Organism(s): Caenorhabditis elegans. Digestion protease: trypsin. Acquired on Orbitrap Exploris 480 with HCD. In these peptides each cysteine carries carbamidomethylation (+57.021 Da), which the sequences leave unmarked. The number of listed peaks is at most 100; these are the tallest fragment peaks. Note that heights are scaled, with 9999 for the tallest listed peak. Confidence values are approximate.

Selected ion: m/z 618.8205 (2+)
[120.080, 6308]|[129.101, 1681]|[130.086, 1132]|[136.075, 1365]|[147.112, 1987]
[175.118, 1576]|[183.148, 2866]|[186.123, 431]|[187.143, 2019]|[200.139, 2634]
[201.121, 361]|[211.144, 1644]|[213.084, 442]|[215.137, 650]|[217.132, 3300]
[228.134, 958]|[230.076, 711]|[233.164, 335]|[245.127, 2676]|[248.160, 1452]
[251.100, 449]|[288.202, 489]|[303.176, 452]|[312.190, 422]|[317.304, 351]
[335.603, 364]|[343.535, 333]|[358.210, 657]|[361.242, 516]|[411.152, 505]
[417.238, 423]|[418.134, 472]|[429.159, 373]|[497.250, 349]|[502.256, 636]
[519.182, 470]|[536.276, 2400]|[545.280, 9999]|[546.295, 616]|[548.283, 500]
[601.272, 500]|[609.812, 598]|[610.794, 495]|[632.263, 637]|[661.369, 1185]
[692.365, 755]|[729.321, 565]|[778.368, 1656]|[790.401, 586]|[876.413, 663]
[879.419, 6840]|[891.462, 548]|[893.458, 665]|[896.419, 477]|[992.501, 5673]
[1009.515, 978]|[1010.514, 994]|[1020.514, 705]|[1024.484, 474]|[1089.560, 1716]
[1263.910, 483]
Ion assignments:
147.112	y1
248.160	y2
361.242	y3
778.368	y6
879.419	y7
992.501	y8
1089.560	y9
545.280	y9 2+
245.127	b2
358.210	b3
129.101	y1-H2O
130.086	y1-NH3
536.276	y9-H2O 2+
601.272	b5-H2O
217.132	a2
609.812	parent-H2O 2+
183.148	internal PL-CO
187.143	internal LT-CO
211.144	internal PL
215.137	internal LT
312.190	internal PLT
418.134	internal CEQ
519.182	internal TCEQ
729.321	internal PLTCEQ
120.080	imm F
Top candidate: FPLTCEQLTK
Match confidence: confident
Formula: C55H89N13O17S | Share of listed intensity explained: 71% | Taxon: Caenorhabditis elegans | Precursor neutral mass: 1235.626 Da | Order not fixed by the main ion series: C5-Q7